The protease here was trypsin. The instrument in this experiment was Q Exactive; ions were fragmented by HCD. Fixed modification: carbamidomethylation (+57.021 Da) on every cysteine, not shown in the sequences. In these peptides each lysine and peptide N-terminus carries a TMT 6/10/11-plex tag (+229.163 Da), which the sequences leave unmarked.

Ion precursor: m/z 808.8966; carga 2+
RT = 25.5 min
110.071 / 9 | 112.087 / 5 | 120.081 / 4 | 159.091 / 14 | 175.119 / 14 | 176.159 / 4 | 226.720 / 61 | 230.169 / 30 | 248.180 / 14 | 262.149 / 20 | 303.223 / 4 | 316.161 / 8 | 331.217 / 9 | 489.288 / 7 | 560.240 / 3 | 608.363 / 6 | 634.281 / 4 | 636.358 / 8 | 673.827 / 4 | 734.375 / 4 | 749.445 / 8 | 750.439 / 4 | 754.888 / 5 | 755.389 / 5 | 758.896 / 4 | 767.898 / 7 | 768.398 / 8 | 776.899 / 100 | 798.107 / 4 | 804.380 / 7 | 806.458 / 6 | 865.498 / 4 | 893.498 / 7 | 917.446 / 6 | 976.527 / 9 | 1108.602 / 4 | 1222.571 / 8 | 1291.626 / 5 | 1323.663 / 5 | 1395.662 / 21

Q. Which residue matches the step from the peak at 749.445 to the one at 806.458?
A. The gap amounts to 57.013; the matching residue is glycine (G) at residue mass 57.021.

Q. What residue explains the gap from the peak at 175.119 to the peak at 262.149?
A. With a residue mass of 87.032, serine (S) matches the gap of 87.030.

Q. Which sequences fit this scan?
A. TGTFLGSM(ox)WESR (99%)

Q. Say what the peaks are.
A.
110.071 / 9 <n/a> | 112.087 / 5 <immonium R-NH3> | 120.081 / 4 <immonium F> | 159.091 / 14 <immonium W> | 175.119 / 14 <y1> | 176.159 / 4 <n/a> | 226.720 / 61 <n/a> | 230.169 / 30 <tag ion> | 248.180 / 14 <n/a> | 262.149 / 20 <y2> | 303.223 / 4 <a1> | 316.161 / 8 <n/a> | 331.217 / 9 <b1> | 489.288 / 7 <b3> | 560.240 / 3 <y4-NH3> | 608.363 / 6 <a4> | 634.281 / 4 <n/a> | 636.358 / 8 <b4> | 673.827 / 4 <n/a> | 734.375 / 4 <n/a> | 749.445 / 8 <b5> | 750.439 / 4 <b5 13C> | 754.888 / 5 <n/a> | 755.389 / 5 <n/a> | 758.896 / 4 <n/a> | 767.898 / 7 <n/a> | 768.398 / 8 <n/a> | 776.899 / 100 <prec-CH4SO++> | 798.107 / 4 <n/a> | 804.380 / 7 <n/a> | 806.458 / 6 <b6> | 865.498 / 4 <a7> | 893.498 / 7 <b7> | 917.446 / 6 <y8-CH4SO> | 976.527 / 9 <b8-CH4SO> | 1108.602 / 4 <n/a> | 1222.571 / 8 <y11-CH4SO> | 1291.626 / 5 <n/a> | 1323.663 / 5 <n/a> | 1395.662 / 21 <n/a>

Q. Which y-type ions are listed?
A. y1 and y2.